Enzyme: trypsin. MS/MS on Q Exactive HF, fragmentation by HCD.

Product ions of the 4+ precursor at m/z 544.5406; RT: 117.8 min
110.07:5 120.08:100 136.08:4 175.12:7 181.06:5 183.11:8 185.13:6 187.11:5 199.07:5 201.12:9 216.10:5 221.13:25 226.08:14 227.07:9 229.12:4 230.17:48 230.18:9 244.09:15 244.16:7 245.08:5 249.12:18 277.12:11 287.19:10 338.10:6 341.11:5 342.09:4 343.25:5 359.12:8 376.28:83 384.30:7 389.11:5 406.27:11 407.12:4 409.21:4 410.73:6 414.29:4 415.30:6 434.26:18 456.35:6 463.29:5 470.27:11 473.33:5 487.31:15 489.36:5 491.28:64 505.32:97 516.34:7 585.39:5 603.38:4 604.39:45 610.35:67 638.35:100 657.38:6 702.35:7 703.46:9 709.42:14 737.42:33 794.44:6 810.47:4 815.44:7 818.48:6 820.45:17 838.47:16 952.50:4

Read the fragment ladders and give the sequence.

With a charge of 4+, the precursor at m/z 544.5406 amounts to 2174.133 Da as a neutral molecule.

y ladder (C-terminus first), start = water + proton (19.018):
y1 376.28: +357.26 = K(+229.16)
y2 505.32: +129.04 = E
y3 604.39: +99.07 = V
y4 703.46: +99.07 = V
y5 818.48: +115.02 = D
MH+ - last y ion: 1356.66 = an unread stretch

In the b series, reading runs from the N-terminus and begins at a proton (1.007):
b1 287.19: +286.18 = G with the terminal +229.16
b2 434.26: +147.07 = F
b3 491.28: +57.02 = G
b4 638.35: +147.07 = F
b5 737.42: +99.07 = V
b6 838.47: +101.05 = T

Between the cleavages of b 838.47 and y 818.48, by the precursor mass: 519.20 = an unread stretch

So far the sequence reads [+229.1629]-GFGFVT<gap 519.20>DVVEK[+229.1629], with masses in place of the unread parts.

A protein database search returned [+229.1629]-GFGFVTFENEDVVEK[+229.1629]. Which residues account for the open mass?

FENE accounts for the 519.20 gap (calc. 519.197).
Its calculated mass is 2174.130 Da, and the precursor gives 2174.133.

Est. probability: 99%
Fragment matches: 376.28 (y1), 505.32 (y2), 604.39 (y3), 703.46 (y4), 818.48 (y5), 287.19 (b1), 434.26 (b2), 491.28 (b3), 638.35 (b4), 737.42 (b5), 838.47 (b6), 487.31 (y2-18), 244.16 (y2-18^2+), 820.45 (b6-18), 406.27 (a2), 463.29 (a3), 610.35 (a4), 709.42 (a5), 810.47 (a6), 183.11 (int VT-18), 201.12 (int VT), 216.10 (int EN-28), 221.13 (int TF-28), 226.08 (int EN-18), 227.07 (int ED-18), 229.12 (int VE), 244.09 (int EN), 245.08 (int ED), 249.12 (int TF), 277.12 (int FE), 341.11 (int NED-18), 359.12 (int NED), 120.08 (immonium F), 230.17 (whole tag)